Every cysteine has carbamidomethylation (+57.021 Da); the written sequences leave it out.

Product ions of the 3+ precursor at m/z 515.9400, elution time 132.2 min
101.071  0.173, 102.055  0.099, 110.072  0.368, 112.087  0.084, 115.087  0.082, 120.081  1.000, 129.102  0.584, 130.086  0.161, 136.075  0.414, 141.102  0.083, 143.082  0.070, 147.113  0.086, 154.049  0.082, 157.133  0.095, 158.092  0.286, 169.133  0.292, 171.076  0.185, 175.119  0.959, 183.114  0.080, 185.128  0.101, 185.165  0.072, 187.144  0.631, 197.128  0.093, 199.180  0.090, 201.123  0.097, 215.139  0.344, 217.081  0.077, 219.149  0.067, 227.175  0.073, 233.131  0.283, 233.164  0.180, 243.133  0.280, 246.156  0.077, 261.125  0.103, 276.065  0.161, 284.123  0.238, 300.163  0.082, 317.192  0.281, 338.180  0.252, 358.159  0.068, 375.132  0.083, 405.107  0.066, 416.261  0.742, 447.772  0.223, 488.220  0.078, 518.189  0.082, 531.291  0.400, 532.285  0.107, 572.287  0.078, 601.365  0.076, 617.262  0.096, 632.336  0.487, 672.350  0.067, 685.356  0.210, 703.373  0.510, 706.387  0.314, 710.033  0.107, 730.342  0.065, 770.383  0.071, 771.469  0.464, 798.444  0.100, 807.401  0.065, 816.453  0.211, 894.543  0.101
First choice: LEDCVLLATDVAAR (0.90)
Modified residues: only the fixed ones
Chemical formula: C65H112N18O23S
Precursor error: +7.3 ppm
Matched intensity: 42%
Protein: ATP-dependent RNA helicase DDX24 (DDX24, Q9GZR7)
Protein positions: 636-649
Observed mass: 1544.798 Da
Residues the ladder does not order: L1-E2
Assigned peaks: 102.055 imm. E, 112.087 imm. R-17, 158.092 y1-17, 175.119 y1, 215.139 a2, 243.133 b2, 246.156 y2, 300.163 y3-17, 317.192 y3, 358.159 b3, 375.132 int DCV, 405.107 int EDC, 416.261 y4, 488.220 int DCVL, 518.189 b4, 531.291 y5, 617.262 b5, 632.336 y6, 685.356 y7-18, 703.373 y7, 730.342 b6, 798.444 y8-18, 816.453 y8

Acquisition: Taxon: Homo sapiens. Interleukin 1-beta stimulated fibroblasts fractionated into nuclear proteins; bottom-up digestion, data-dependent LC-MS/MS on a Q Exactive Orbitrap, MaxQuant label-free quantification. Cleaved with trypsin. Which fragmentation method? HCD.